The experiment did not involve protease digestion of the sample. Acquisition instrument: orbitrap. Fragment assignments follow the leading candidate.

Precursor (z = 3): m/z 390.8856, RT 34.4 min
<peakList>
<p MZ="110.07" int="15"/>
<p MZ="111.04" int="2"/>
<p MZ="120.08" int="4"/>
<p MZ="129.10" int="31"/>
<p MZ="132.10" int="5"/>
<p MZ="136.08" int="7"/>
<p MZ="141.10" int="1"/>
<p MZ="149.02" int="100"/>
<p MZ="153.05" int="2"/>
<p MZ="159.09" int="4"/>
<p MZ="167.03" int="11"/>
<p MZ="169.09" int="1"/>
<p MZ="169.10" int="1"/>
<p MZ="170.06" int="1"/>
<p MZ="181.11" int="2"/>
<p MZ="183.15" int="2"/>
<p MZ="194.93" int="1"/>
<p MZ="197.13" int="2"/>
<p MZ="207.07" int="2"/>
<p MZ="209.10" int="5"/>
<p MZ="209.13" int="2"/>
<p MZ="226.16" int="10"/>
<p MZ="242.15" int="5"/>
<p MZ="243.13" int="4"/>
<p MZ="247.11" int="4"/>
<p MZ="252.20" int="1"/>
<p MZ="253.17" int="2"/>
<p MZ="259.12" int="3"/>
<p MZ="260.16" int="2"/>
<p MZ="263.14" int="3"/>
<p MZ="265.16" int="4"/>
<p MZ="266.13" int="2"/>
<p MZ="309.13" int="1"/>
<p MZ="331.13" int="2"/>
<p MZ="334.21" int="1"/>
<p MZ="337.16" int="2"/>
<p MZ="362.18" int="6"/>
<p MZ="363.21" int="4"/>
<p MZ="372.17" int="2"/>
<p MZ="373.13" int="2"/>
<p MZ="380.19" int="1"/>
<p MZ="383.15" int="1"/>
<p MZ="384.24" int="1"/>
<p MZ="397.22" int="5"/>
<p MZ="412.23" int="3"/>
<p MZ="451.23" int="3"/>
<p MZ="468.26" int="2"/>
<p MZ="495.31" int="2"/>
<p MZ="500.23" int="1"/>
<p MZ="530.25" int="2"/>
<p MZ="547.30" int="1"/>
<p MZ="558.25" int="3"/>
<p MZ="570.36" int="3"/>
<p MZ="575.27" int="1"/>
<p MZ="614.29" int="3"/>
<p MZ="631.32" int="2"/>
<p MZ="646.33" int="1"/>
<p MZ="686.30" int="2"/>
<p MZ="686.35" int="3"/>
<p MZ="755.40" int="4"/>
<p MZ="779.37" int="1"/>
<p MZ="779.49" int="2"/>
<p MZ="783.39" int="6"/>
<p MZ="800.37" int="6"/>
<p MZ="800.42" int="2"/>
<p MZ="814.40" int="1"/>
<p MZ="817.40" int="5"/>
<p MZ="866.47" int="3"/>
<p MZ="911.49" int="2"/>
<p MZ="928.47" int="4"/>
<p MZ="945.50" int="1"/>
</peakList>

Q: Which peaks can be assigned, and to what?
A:
y1: 132.10
y2: 260.16
y3: 397.22
y4: 468.26
y5: 631.32
y6: 817.40
y7: 945.50
b2: 226.16
b7: 911.49
y2-H2O: 242.15
y2-NH3: 243.13
y3-NH3: 380.19
y4-NH3: 451.23
y5-NH3: 614.29
y6-NH3: 800.37
y7-NH3: 928.47
b2-NH3: 209.13
internal AHQ: 337.16
internal YAH: 372.17
internal PKW: 412.23
internal YAHQ: 500.23
internal WYAH: 558.25
internal PKWYA: 646.33
internal PKWYAH: 783.39
H immonium: 110.07
Y immonium: 136.08
W immonium: 159.09

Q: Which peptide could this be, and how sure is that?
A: KPKWYAHQL
Probability correct: 99%

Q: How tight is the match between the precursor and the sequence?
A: The error is +0.3 ppm relative to the theoretical m/z of 390.8855.